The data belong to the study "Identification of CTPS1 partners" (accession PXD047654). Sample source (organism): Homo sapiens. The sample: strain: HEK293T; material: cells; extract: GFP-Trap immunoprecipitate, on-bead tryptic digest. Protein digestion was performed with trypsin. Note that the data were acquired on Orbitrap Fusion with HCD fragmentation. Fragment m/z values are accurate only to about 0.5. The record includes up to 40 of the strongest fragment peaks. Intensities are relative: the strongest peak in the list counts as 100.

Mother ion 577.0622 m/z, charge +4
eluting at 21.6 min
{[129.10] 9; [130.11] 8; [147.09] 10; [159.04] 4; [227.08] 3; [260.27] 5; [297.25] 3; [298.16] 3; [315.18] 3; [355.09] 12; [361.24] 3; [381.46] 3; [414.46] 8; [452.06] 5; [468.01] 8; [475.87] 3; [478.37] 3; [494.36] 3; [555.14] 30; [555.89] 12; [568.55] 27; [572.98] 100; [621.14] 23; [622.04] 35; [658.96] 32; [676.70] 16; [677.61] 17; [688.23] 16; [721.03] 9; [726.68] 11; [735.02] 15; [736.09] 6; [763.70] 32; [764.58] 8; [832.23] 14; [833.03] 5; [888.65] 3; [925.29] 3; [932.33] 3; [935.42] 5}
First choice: QDAQSLHGDIPQKQREITLK (99%)
Modifications: none | Elemental formula: C98H165N31O33 | Calculated monoisotopic mass: 2304.2186 Da | Error: +0.5 ppm | Share of listed intensity explained: 54% | Bonds covered: 13 of 19 | Protein match: Nucleolar RNA helicase 2 (DDX21, Q9NR30) | Precursor neutral mass: 2304.220 Da | Stretches of unproven order: Q1-D2, P11-R15, E16-I17
Peak assignments:
{[129.10] 9 y1-18; [130.11] 8 unknown; [147.09] 10 y1; [159.04] 4 unknown; [227.08] 3 b2-17; [260.27] 5 y2; [297.25] 3 b3-18; [298.16] 3 b3-17; [315.18] 3 b3; [355.09] 12 unknown; [361.24] 3 y3; [381.46] 3 unknown; [414.46] 8 y10^3; [452.06] 5 y11^3; [468.01] 8 unknown; [475.87] 3 unknown; [478.37] 3 unknown; [494.36] 3 unknown; [555.14] 30 y14^3; [555.89] 12 unknown; [568.55] 27 b15^3; [572.98] 100 unknown; [621.14] 23 y10^2; [622.04] 35 y16^3; [658.96] 32 unknown; [676.70] 16 unknown; [677.61] 17 y11^2; [688.23] 16 y18^3; [721.03] 9 unknown; [726.68] 11 y19^3 or y12-17^2; [735.02] 15 y12^2; [736.09] 6 unknown; [763.70] 32 y13^2; [764.58] 8 unknown; [832.23] 14 y14^2; [833.03] 5 unknown; [888.65] 3 y15^2; [925.29] 3 unknown; [932.33] 3 y16^2; [935.42] 5 b9-17}